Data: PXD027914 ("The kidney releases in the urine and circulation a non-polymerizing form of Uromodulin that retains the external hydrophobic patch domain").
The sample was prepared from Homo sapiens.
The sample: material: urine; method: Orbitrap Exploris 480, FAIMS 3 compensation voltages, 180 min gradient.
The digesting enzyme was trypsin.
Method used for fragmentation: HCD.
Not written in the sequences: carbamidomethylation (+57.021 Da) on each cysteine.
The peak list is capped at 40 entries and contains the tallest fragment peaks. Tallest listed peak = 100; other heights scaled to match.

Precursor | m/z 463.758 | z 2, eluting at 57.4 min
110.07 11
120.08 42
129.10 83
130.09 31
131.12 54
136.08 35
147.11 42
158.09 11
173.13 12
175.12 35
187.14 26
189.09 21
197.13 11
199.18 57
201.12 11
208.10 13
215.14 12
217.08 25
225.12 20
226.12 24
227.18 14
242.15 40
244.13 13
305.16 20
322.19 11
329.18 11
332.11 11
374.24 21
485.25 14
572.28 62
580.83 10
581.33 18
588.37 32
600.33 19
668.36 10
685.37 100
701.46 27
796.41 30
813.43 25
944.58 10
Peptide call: LQISYFR
Posterior probability: 0.99
Theoretical neutral mass: 925.5022 Da
Explained intensity: 45%
Bond coverage: 6 of 6
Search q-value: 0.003
From protein: Endothelial protein C receptor (PROCR, Q9UNN8)
Taxon: Homo sapiens
Peptide ends: one end was not made by the enzyme
Residues the ladder does not order: none
Fragment assignments: 685.37 y5 | 572.28 y4 | 120.08 imm F | 242.15 b2 | 175.12 y1 | 136.08 imm Y | 796.41 y6-NH3 | 813.43 y6 | 225.12 b2-NH3 | 305.16 y2-NH3 | 485.25 y3 | 173.13 internal-IS-CO | 158.09 y1-NH3 | 322.19 y2 | 329.18 internal-QIS | 201.12 internal-IS